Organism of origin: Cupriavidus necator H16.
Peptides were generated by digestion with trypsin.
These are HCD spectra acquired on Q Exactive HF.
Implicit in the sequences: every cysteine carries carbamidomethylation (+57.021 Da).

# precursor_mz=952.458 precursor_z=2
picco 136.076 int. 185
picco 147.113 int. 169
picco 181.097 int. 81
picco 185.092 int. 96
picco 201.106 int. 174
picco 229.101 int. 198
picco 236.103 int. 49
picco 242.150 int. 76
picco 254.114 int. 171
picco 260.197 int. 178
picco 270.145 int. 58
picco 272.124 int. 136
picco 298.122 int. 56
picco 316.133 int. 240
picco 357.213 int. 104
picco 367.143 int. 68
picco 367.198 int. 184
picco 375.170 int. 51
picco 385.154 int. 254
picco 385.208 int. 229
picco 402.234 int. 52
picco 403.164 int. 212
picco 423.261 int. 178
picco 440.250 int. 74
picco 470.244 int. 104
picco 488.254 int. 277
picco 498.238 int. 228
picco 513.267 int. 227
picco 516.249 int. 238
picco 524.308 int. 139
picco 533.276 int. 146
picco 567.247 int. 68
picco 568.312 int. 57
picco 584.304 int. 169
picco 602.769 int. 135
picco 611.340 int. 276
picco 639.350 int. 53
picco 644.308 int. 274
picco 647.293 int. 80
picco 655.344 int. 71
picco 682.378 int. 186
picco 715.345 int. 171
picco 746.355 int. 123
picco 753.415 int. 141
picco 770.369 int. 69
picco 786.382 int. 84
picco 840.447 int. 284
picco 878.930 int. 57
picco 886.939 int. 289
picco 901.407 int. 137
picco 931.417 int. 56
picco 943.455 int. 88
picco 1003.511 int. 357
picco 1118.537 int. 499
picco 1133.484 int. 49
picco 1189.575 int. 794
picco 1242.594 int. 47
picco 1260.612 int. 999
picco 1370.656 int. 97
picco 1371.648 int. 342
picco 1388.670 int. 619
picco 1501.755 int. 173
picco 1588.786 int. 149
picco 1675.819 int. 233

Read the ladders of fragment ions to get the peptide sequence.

Precursor m/z 952.458, charge 2+, neutral mass 1902.901 Da.

y series | from C-terminus | start H2O + H+ (19.018):
y1 147.113: +128.095 = K
y2 260.197: +113.084 = L/I
y3 423.261: +163.064 = Y
y4 524.308: +101.047 = T
y5 611.340: +87.032 = S
y6 682.378: +71.038 = A
y7 753.415: +71.037 = A
y8 840.447: +87.032 = S
y9 1003.511: +163.064 = Y
y10 1118.537: +115.026 = D
y11 1189.575: +71.038 = A
y12 1260.612: +71.037 = A
y13 1388.670: +128.058 = Q
y14 1501.755: +113.085 = L/I
y15 1588.786: +87.031 = S
y16 1675.819: +87.033 = S
Taking the last y ion from MH+ leaves 228.09 = possibly M + P, or N + N (order not shown)

With a proton (1.007) as the starting point, the b ladder from the N-terminus reads:
b2 229.101: +228.094 = possibly D + L/I, or E + V, or M + P, or N + N (order not shown)
b3 316.133: +87.032 = S
b4 403.164: +87.031 = S
b5 516.249: +113.085 = L/I
b6 644.308: +128.059 = Q
b7 715.345: +71.037 = A
b8 786.382: +71.037 = A
b9 901.407: +115.025 = D

Together the steps give {228.094}SSLQAADYSAASTYLK, with each open stretch written as its mass. Leu and Ile weigh the same, so both are written L.

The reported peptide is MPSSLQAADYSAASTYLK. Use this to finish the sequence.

- MP: calculated 228.093, observed 228.094
Its calculated mass is 1902.903 Da, and the precursor gives 1902.901.

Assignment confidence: firm, 99%
Explained peaks: y1 147.113, y2 260.197, y3 423.261, y4 524.308, y5 611.340, y6 682.378, y7 753.415, y8 840.447, y9 1003.511, y10 1118.537, y11 1189.575, y12 1260.612, y13 1388.670, y14 1501.755, y15 1588.786, y16 1675.819, y17++ 886.939, b2 229.101, b3 316.133, b4 403.164, b5 516.249, b6 644.308, b7 715.345, b8 786.382, b9 901.407, y12-H2O 1242.594, y13-H2O 1370.656, y13-NH3 1371.648, b3-H2O 298.122, b4-H2O 385.154, b5-H2O 498.238, b11-H2O 1133.484, a2 201.106, a4 375.170, a5 488.254, prec-H2O++ 943.455, int PS 185.092, int LQ 242.150, int PSS-H2O 254.114, int PSS 272.124, int PSSL 385.208, int PSSLQ 513.267, int PSSLQA 584.304, Imm-Y 136.076